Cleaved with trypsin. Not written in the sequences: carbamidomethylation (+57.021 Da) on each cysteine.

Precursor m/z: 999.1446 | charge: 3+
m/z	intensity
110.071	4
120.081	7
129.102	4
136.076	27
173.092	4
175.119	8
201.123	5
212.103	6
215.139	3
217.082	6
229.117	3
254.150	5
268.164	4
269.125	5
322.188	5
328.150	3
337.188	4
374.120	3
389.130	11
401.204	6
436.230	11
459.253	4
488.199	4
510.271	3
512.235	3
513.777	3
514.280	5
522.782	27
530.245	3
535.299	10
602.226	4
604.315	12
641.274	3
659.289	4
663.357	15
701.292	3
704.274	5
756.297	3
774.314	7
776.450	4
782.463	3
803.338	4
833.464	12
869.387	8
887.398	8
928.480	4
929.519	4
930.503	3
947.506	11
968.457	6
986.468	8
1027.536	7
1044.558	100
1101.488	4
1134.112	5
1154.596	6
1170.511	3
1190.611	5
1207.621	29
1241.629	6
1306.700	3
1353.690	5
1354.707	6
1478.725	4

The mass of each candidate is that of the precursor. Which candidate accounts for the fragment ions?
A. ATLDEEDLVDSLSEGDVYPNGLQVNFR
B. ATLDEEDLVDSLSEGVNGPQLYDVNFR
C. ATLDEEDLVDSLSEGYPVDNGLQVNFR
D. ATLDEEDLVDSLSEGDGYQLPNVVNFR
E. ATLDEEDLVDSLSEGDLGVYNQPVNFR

Option: A; peptide: ATLDEEDLVDSLSEGDVYPNGLQVNFR. Matched fragment ions of the b and y series: 21 for A, 13 for B, 17 for C, 14 for D and 14 for E.

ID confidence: 99%
Peak assignments:
* 1044.558 = y9
* 1207.621 = y10
* 136.076 = immonium Y
* 522.782 = y9^2+
* 663.357 = y5
* 604.315 = y10^2+
* 833.464 = y7
* 436.230 = y3
* 947.506 = y8
* 389.130 = internal SEGD
* 535.299 = y4
* 175.119 = y1
* 869.387 = b8-18
* 986.468 = b9
* 887.398 = b8
* 774.314 = b7
* 1027.536 = y9-17
* 120.081 = immonium F
* 217.082 = internal SE
* 212.103 = internal PN
* 401.204 = b4
* 968.457 = b9-18
* 322.188 = y2
* 269.125 = internal PNG
* 201.123 = internal SL
* 173.092 = b2
* 268.164 = b3-18
* 1478.725 = y13
* 1101.488 = b10
* 659.289 = b6
* 512.235 = b5-18
* 756.297 = b7-18
* 1306.700 = y11
* 530.245 = b5
* 1170.511 = b11-18
* 374.120 = internal DEE
* 215.139 = internal TL
* 229.117 = internal LD
* 641.274 = b6-18